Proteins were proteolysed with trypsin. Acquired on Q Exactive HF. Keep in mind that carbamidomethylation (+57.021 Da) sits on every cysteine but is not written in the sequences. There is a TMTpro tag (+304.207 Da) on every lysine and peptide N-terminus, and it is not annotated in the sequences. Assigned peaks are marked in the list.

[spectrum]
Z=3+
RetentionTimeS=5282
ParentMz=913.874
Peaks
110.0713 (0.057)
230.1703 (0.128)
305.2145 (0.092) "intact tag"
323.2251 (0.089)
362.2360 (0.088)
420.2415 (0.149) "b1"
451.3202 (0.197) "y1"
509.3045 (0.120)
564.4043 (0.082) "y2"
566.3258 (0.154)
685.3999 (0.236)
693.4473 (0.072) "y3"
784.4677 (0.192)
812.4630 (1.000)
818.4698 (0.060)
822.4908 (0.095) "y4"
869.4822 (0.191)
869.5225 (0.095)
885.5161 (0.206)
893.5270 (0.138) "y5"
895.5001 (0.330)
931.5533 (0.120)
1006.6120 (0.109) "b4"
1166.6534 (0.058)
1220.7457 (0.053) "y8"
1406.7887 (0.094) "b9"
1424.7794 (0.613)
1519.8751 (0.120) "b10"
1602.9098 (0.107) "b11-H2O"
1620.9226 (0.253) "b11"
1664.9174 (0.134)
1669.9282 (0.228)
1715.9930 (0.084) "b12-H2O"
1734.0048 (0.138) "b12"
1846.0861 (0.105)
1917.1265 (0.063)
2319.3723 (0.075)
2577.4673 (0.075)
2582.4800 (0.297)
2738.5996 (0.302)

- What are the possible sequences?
  N(deam)GKPAGQGSITILAEEIK (very likely, 90%)

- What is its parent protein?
  Copine 3 (Cpne3, D3ZLA3), residues 214 to 231.

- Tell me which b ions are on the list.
  b1, b4, b9, b10, b11 and b12.